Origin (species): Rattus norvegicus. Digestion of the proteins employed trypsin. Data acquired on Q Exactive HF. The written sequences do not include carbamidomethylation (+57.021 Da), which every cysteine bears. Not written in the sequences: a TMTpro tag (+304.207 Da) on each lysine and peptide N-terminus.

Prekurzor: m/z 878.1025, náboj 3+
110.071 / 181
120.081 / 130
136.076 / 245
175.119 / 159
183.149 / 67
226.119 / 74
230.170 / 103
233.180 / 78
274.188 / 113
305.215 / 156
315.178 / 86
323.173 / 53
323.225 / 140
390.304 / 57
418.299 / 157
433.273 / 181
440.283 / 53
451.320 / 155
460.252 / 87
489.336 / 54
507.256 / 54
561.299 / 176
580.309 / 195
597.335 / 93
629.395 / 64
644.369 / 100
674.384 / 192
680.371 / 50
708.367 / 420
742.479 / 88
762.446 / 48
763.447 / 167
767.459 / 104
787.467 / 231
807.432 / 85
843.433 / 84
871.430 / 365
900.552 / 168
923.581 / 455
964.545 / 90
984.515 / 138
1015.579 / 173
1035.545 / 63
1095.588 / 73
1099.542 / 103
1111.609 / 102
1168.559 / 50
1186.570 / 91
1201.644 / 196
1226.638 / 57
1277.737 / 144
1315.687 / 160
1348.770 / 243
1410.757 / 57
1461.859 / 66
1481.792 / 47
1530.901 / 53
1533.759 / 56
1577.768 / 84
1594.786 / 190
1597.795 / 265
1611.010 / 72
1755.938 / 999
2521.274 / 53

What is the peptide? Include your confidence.
QM[Oxidation]QYLDSMNGEDLLLTGEVR
Confidence: firm

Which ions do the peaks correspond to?
imm. Y at 136.076 | y1 at 175.119 | y2 at 274.188 | tag ion at 305.215 | b1 at 433.273 | y4 at 460.252 | y5 at 561.299 | b2 at 580.309 | b3-CH4SO at 644.369 | y6 at 674.384 | a3 at 680.371 | b3 at 708.367 | y7 at 787.467 | b4-CH4SO at 807.432 | a4 at 843.433 | b4 at 871.430 | y8 at 900.552 | b5 at 984.515 | y9 at 1015.579 | b6-CH4SO at 1035.545 | b6 at 1099.542 | b7-H2O at 1168.559 | b7 at 1186.570 | y11 at 1201.644 | y12 at 1315.687 | y14 at 1533.759

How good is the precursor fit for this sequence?
The calculated m/z equals 878.1021; accordingly, the error equals +0.4 ppm.

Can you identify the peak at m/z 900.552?
The signal at m/z 900.552 is annotated y8: the last 8 residues (LLLTGEVR), charge 1+.

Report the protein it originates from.
RCG37273, isoform CRA_a (Uqcc1, M0RAB6), residues 255 to 274 (other genes whose proteins hold it: 1).